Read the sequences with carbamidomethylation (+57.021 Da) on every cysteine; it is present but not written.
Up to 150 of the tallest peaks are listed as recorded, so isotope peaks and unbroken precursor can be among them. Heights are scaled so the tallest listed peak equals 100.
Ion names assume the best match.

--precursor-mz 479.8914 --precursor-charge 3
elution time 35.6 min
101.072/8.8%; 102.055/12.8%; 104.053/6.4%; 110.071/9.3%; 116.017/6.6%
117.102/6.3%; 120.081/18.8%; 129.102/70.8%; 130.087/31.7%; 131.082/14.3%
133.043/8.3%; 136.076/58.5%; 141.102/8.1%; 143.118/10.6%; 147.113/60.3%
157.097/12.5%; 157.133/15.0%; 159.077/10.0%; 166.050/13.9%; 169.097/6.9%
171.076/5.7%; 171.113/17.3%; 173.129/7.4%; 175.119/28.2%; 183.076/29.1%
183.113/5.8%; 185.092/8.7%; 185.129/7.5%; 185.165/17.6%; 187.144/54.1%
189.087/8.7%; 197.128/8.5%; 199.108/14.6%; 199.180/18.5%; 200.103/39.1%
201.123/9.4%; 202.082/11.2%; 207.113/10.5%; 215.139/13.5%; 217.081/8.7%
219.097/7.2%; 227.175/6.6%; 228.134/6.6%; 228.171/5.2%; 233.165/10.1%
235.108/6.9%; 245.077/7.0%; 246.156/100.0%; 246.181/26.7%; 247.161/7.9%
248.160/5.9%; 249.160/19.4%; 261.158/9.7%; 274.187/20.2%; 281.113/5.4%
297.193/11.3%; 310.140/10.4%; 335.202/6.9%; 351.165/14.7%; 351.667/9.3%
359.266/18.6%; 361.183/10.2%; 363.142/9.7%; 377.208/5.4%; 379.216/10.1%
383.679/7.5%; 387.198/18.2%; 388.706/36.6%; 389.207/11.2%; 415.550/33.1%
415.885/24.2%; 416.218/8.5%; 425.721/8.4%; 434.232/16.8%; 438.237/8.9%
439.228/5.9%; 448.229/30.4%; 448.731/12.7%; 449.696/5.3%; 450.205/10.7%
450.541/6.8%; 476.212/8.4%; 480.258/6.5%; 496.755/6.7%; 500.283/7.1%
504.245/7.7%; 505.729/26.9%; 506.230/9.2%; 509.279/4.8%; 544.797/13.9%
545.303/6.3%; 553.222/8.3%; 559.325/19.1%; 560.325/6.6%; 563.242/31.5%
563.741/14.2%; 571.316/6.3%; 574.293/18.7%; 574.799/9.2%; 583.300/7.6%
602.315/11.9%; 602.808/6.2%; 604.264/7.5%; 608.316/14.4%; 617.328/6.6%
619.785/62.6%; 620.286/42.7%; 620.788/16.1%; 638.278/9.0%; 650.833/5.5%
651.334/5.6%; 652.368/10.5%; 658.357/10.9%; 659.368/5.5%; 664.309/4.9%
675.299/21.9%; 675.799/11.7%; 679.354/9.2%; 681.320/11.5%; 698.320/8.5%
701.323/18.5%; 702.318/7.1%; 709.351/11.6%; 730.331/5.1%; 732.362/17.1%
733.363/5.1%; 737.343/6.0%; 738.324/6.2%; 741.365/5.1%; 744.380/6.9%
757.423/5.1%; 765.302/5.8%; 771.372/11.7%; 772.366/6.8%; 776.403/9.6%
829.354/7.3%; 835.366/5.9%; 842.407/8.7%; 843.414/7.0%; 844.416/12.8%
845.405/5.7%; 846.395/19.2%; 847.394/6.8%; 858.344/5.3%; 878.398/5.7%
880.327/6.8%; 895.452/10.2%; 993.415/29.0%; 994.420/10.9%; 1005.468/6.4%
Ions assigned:
101.072  immonium Q
175.119  y1
183.076  b2-17
200.103  b2
246.156  y2
247.161  y2 isotope
351.165  y6^2
351.667  y6^2 isotope
361.183  y3
476.212  y4
563.242  y10^2
563.741  y10^2 isotope
604.264  y5
619.785  y11^2
620.286  y11^2 isotope
620.788  y11^2 2nd isotope
638.278  b6
675.299  y12-17^2
675.799  y12-17^2 isotope
701.323  y6
709.351  a7
737.343  b7
Best candidate: AQLDSTVPQDDAR and a sodium ion in place of a proton (+21.982 Da), position not fixed by the fragments
How sure: good, 90%
Not ruled out: n/a

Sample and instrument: Taxon: Giardia lamblia ATCC 50803. Sample details: material: trophozoite cells; medium: TYI-S-33; strain: WB-C6; genotype: parental, metronidazole sensitive. Protease: trypsin. MS/MS on Q Exactive Plus, fragmentation by HCD.